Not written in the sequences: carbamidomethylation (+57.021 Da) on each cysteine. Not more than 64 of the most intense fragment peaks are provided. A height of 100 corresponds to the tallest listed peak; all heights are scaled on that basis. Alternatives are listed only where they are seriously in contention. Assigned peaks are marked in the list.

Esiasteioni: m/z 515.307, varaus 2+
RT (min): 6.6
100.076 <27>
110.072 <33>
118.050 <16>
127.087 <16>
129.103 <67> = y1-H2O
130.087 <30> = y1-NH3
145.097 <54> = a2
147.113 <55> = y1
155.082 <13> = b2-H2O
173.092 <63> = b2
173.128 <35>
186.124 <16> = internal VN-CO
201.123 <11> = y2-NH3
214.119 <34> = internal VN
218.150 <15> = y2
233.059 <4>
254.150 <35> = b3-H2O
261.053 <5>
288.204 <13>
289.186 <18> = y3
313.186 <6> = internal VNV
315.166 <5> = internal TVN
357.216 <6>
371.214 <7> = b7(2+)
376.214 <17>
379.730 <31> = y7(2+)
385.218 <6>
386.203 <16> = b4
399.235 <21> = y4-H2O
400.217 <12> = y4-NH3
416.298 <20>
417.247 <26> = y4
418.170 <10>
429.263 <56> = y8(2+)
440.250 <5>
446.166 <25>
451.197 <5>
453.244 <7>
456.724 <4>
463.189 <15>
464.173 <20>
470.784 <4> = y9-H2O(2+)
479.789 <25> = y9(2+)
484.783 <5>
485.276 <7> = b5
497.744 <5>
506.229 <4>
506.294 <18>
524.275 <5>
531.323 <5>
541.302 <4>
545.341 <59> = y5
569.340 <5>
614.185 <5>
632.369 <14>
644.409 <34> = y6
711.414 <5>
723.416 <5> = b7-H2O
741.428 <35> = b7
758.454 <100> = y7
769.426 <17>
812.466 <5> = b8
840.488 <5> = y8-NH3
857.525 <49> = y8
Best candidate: ATVNVKQAAK
Est. probability: 0.99
Formula: C44H80N14O14 | Monoisotopic mass: 1028.5978 Da | Backbone bonds with an ion: 9 of 9 | Source protein: IQ domain-containing protein N (IQCN, Q9H0B3) | Neutral mass: 1028.599 Da | Order not shown by the fragments: none

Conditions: Material from Homo sapiens was analysed. Sample details: material: ejaculated spermatozoa. Enzymatic digestion was performed using trypsin. Fragmentation was done with HCD.